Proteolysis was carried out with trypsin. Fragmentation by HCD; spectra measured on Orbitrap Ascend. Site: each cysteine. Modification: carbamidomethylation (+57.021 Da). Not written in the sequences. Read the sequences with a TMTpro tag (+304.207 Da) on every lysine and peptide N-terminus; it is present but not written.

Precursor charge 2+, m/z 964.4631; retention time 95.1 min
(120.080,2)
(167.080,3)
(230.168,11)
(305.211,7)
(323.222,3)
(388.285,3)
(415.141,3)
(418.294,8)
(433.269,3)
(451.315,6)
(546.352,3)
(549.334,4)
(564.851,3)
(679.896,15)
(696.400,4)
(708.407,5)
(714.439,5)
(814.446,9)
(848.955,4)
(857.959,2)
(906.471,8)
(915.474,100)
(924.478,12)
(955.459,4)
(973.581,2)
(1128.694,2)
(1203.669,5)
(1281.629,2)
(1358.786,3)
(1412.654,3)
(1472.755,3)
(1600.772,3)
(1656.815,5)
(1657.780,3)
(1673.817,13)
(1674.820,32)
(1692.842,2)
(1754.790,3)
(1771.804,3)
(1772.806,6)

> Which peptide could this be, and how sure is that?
{"LMFKTEGPDS[Phospho]D": "99%"}

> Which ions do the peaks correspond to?
418.294: b1
549.334: b2
696.400: b3
1128.694: b4
1358.786: b6
679.896: b6 2+
708.407: b7 2+
814.446: b9 2+
415.141: y4-H3PO4
1412.654: y10-H3PO4
848.955: b10-H3PO4 2+
915.474: prec-H3PO4 2+
955.459: prec-H2O 2+
120.080: immonium F
305.211: cleaved tag